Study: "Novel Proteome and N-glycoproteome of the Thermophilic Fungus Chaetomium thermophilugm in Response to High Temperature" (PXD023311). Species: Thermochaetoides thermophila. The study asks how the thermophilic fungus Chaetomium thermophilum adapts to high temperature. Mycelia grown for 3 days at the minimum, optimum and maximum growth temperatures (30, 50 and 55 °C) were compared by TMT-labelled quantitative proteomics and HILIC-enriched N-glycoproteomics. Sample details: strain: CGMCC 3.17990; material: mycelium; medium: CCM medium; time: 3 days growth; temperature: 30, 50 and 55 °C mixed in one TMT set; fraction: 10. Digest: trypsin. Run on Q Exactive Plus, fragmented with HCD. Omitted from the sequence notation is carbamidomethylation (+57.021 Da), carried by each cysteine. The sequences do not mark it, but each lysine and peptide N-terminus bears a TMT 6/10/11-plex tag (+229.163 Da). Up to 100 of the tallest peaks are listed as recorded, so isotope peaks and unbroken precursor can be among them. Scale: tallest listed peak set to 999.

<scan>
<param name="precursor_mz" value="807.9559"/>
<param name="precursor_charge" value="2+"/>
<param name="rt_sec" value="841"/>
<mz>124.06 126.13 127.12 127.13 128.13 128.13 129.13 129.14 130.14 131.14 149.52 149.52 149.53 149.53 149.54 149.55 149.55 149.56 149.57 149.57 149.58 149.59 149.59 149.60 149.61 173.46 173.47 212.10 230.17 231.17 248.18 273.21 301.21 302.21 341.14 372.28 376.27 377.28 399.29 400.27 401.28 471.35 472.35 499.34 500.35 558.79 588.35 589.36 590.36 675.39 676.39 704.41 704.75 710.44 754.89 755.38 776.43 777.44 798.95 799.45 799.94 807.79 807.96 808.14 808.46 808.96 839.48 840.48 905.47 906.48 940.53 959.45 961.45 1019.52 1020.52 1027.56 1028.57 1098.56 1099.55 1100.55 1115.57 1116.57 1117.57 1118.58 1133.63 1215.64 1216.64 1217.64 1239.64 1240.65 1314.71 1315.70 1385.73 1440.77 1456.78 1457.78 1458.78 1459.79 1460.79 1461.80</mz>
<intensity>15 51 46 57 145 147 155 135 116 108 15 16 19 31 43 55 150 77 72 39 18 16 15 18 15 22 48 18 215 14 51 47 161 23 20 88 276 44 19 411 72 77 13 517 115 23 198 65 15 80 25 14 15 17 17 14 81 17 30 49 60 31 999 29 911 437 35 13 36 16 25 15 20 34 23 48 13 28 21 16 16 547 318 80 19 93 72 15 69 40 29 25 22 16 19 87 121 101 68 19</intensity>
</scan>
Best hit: AVVPNETSPDK - 99%
Modifications: only the fixed ones | Monoisotopic mass: 1613.9030 Da | Precursor mass error: -3.6 ppm | Cleavages seen: 9 of 10 | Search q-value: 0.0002 | From protein: Putative translation release factor (CTHT_0016210, G0S272) | Taxon: Chaetomium thermophilum | Neutral mass: 1613.897 Da
Interpreted peaks:
- 376.27: y1 +K
- 588.35: y3 +PD
- 675.39: y4 +S
- 776.43: y5 +T
- 905.47: y6 +E
- 1019.52: y7 +N
- 1116.57: y8 +P
- 558.79: y8 2+
- 1215.64: y9 +V
- 1314.71: y10 +V
- 301.21: b1 +A
- 400.27: b2 +V
- 499.34: b3 +V
- 710.44: b5 +PN
- 839.48: b6 +E
- 940.53: b7 +T
- 1027.56: b8 +S
- 1239.64: b10 +PD
- 1098.56: y8-H2O
- 273.21: a1
- 372.28: a2
- 471.35: a3
- 798.95: parent-H2O 2+
- 799.45: parent-NH3 2+
- 807.96: parent 2+
- 212.10: PN internal
- 341.14: PNE internal
- 230.17: intact tag
- 126.13: reporter ion
- 127.12: reporter ion
- 127.13: reporter ion
- 128.13: reporter ion
- 128.13: reporter ion
- 129.13: reporter ion
- 129.14: reporter ion
- 130.14: reporter ion
- 131.14: reporter ion
- 231.17: intact tag M+1
- 302.21: b1 M+1
- 377.28: y1 M+1
- 401.28: b2 M+1
- 472.35: a3 M+1
- 500.35: b3 M+1
- 589.36: y3 M+1
- 590.36: y3 M+2
- 676.39: y4 M+1
- 777.44: y5 M+1
- 808.46: parent 2+ M+1
- 808.96: parent 2+ M+2
- 840.48: b6 M+1
- 906.48: y6 M+1
- 1020.52: y7 M+1
- 1028.57: b8 M+1
- 1117.57: y8 M+1
- 1118.58: y8 M+2
- 1216.64: y9 M+1
- 1217.64: y9 M+2
- 1240.65: b10 M+1
- 1315.70: y10 M+1